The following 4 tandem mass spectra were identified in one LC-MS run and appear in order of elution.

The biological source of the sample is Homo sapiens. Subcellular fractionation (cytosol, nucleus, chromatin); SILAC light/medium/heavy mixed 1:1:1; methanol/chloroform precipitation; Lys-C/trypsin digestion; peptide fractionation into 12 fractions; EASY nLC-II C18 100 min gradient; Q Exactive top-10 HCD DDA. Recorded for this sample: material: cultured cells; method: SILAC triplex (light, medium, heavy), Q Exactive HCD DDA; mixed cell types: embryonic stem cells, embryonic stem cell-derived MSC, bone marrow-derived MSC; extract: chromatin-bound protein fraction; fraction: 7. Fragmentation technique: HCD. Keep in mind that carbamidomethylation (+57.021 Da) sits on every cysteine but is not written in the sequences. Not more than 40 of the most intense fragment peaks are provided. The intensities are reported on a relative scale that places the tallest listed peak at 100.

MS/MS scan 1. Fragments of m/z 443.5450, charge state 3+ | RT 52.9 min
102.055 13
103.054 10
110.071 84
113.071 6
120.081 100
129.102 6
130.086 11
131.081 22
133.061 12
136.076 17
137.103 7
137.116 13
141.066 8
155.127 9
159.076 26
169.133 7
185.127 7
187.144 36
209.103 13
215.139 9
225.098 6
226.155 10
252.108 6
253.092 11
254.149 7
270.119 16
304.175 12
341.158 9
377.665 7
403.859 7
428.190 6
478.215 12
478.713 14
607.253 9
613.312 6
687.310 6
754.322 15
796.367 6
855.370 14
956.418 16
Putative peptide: TGTITTFEHAHN (99%)
Mass error: -1.9 ppm | Source protein: Elongation factor 2 (EEF2, P13639) | Species: Homo sapiens
Peak assignments: y1 133.061; y2 270.119; y3 341.158; y4 478.215; y5 607.253; y6 754.322; y6^2 377.665; y7 855.370; y7^2 428.190; y8 956.418; y8^2 478.713; b2 159.076; y2-H2O 252.108; y2-NH3 253.092; b2-H2O 141.066; a2 131.081; int TI-CO 187.144; int HA 209.103; int TI 215.139; imm E 102.055; imm H 110.071; imm F 120.081

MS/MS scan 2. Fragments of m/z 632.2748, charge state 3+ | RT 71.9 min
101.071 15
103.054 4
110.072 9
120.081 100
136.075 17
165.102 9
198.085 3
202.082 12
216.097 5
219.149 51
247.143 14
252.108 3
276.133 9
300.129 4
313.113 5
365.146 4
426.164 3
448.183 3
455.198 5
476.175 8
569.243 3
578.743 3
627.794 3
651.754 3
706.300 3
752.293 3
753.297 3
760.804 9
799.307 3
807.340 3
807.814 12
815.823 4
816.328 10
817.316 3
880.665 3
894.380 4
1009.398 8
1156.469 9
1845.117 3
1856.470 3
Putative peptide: VFQSNYFDSTHNHQNG (99%)
Mass error: -0.2 ppm | Source protein: Caprin-1 (CAPRIN1, Q14444) | Species: Homo sapiens
Peak assignments: y4 455.198; y5 569.243; y6 706.300; y7 807.340; y8 894.380; y9 1009.398; y10 1156.469; y10^2 578.743; y13^2 760.804; b2 247.143; y3-H2O 300.129; y11-NH3^2 651.754; y13-NH3^2 752.293; y14-H2O^2 815.823; y14-NH3^2 816.328; a2 219.149; int QS-H2O 198.085; int SN 202.082; int QS 216.097; int HN 252.108; int FQ 276.133; int SNY 365.146; int YFD 426.164; imm Q 101.071; imm H 110.072; imm F 120.081; imm Y 136.075

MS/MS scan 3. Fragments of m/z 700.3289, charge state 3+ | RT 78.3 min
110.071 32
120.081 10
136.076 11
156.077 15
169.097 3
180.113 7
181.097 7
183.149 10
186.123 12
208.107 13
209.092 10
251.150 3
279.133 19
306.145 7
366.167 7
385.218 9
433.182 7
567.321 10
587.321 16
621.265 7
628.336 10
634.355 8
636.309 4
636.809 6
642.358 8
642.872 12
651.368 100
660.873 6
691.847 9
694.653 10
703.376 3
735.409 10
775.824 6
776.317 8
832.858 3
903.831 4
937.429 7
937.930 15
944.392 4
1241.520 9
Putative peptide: QPPLLGDHPAEYGGPHGGYH (90%)
Mass error: -0.4 ppm | Source protein: Heterogeneous nuclear ribonucleoprotein L (HNRNPL, P14866) | Species: Homo sapiens
Peak assignments: y1 156.077; y4 433.182; y9 944.392; y12 1241.520; y12^2 621.265; y15^2 775.824; y18^2 937.429; b2-H2O 208.107; b2-NH3 209.092; b3-NH3 306.145; b7-H2O 703.376; p-NH3^3 694.653; imm H 110.071; imm Y 136.076

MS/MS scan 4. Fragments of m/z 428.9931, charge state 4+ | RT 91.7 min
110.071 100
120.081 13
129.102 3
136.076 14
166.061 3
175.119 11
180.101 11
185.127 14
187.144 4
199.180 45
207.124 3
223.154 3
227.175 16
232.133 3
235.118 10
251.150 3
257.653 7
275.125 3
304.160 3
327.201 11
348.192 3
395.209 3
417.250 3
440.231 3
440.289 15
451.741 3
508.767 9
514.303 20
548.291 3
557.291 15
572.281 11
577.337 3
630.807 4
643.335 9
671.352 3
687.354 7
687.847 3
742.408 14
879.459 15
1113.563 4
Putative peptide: LIILM[Oxidation]PHHVEPLER (99%)
Mass error: -0.6 ppm | Source protein: Serpin H1 (SERPINH1, P50454) | Species: Homo sapiens
Peak assignments: y1 175.119; y2 304.160; y3 417.250; y4 514.303; y4^2 257.653; y5 643.335; y6 742.408; y7 879.459; y7^2 440.231; y8^2 508.767; y9 1113.563; y9^2 557.291; y10^2 630.807; y11^2 687.354; b2 227.175; y9-H2O^2 548.291; a2 199.180; int PH-CO 207.124; int PH 235.118; int HH 275.125; imm H 110.071